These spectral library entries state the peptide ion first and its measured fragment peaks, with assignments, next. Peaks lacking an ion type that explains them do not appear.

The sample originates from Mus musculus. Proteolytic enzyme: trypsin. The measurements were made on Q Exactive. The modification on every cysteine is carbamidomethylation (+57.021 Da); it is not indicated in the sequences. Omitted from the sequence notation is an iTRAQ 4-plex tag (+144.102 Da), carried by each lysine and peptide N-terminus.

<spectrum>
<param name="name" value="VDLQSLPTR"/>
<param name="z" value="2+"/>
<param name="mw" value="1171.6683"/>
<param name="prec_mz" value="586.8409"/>
<peak_mz>112.087 145.108 157.108 158.093 171.113 175.119 199.108 216.182 242.150 244.178 259.140 276.167 311.172 329.180 356.193 359.205 373.219 444.212 444.294 469.277 472.290 486.304 572.355 573.336 577.836 578.329 600.348 669.370 683.385 684.368 687.380 701.395 772.468 782.455 800.464 814.479 911.495 912.480 929.506</peak_mz>
<rel>51 571 35 139 40 719 75 189 34 238 172 72 32 37 581 712 308 32 95 46 274 127 48 382 59 82 246 223 54 95 210 439 34 117 45 853 41 61 999</rel>
<assignment>"imm R-NH3" "tag ion" "y1-H2O" "y1-NH3" "internal PT-CO" "y1" "internal PT" "a1" "internal LQ" "b1" "y2-NH3" "y2" "internal LQS-H2O" "internal LQS" "y3-NH3" "b2" "y3" "internal DLQS" "a3" "y4-NH3" "b3" "y4" "a4" "y5" "precursor-H2O 2+" "precursor-NH3 2+" "b4" "b5-H2O" "y6-H2O" "y6-NH3" "b5" "y6" "a6" "b6-H2O" "b6" "y7" "y8-H2O" "y8-NH3" "y8"</assignment>
</spectrum>
P(correct): 0.99